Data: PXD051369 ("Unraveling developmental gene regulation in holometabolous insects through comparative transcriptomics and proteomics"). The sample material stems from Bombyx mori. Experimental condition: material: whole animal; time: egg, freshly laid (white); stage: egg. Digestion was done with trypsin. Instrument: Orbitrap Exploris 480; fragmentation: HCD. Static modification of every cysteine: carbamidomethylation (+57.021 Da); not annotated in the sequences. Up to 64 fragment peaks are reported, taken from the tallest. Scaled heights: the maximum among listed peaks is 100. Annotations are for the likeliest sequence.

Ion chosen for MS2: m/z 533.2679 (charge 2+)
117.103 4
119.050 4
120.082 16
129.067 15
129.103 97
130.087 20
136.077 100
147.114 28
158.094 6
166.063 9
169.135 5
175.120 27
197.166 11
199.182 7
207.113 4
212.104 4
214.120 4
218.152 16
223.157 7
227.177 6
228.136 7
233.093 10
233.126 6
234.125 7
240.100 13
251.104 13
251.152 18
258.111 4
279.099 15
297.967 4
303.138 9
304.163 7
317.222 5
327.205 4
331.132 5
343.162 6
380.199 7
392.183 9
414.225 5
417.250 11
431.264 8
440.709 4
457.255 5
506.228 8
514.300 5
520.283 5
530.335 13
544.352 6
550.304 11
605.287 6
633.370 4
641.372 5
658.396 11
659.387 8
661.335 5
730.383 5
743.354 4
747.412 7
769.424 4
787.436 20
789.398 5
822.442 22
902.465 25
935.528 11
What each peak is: immonium Y 136.077, y(1) 175.120, y(7) 902.465, y(6) 787.436, b(2) 279.099, y(4) 530.335, a(2) 251.104, y(5) 658.396, y(3) 417.250, y(2) 304.163, y(1)-NH3 158.094, y(5)-NH3 641.372, y(6)-H2O 769.424
Interpretation: YDEQLIER (near certain, 99%)
Modified residues: none
Molecular formula: C46H72N12O17
Monoisotopic mass: 1064.5138 Da
Error: +6.9 ppm
Explained intensity: 34%
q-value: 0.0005
Measured neutral mass: 1064.521 Da
Probable second peptide in the scan: KLYDINVAK [z=2] - y(1) 147.114, y(2) 218.152, y(3) 317.222, y(4) 431.264, b(4) 520.283, y(5) 544.352, b(5) 633.370, b(6) 747.412, y(7) 822.442, y(8) 935.528